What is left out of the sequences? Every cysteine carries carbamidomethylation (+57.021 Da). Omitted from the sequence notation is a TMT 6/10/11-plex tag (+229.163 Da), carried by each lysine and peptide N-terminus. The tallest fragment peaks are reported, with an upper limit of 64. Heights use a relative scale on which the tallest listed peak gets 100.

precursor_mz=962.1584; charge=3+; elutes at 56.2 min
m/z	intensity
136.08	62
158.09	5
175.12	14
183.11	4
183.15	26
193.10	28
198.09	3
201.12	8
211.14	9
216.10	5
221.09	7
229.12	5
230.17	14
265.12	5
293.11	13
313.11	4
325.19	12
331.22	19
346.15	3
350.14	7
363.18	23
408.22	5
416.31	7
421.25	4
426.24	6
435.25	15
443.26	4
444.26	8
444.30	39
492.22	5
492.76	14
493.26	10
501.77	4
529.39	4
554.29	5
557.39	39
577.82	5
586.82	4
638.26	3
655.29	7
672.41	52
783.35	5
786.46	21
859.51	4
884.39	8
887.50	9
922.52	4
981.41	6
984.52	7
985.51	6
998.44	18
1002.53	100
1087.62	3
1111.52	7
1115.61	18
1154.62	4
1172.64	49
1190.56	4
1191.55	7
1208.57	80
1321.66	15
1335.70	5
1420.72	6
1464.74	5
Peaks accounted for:
136.08	Y immonium
158.09	y1-NH3
175.12	y1
183.15	int. LP-CO
193.10	int. GY-CO
198.09	int. NT-H2O
201.12	int. ID-CO
211.14	int. LP
216.10	int. NT
221.09	int. GY
229.12	int. ID
230.17	intact tag
265.12	int. YE-CO
293.11	int. YE
325.19	int. PIN
331.22	b1
346.15	y3-NH3
350.14	int. GYE
363.18	y3
416.31	a2
426.24	int. PINT
444.30	b2
492.22	y4
529.39	a3
554.29	int. PINTQ
557.39	b3
638.26	y5-NH3
655.29	y5
672.41	b4
783.35	y6
786.46	b5
859.51	a6
884.39	y7
887.50	b6
981.41	y8-NH3
984.52	b7-H2O
985.51	b7-NH3
998.44	y8
1002.53	b7
1087.62	a8
1111.52	y9
1115.61	b8
1154.62	b9-H2O
1172.64	b9
1190.56	y10-H2O
1191.55	y10-NH3
1208.57	y10
1321.66	y11
1335.70	b10
1420.72	y12
1464.74	b11
Ranking:
* TIIDNTDLGYEVLPINTQYEGMR, 99%
PTMs: only the fixed ones | Elemental formula: C124[13C]4H203N30[15N]O42S | Mass error: +0.2 ppm | Share of listed intensity explained: 91% | Backbone bonds with an ion: 21 of 22 | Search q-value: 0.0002 | From protein: Mitochondrial outer membrane protein SLC25A46 (Slc25a46, Q5EB62) | Location: 348-370 | Taxon: Rattus norvegicus | Measured neutral mass: 2883.453 Da

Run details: The sample was sourced from Rattus norvegicus. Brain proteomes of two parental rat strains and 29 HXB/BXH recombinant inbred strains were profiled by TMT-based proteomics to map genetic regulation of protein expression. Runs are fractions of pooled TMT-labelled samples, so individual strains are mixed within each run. Sample conditions: material: whole brain. Protease for the digest: trypsin. Spectra were acquired by HCD fragmentation; the instrument was Orbitrap Fusion.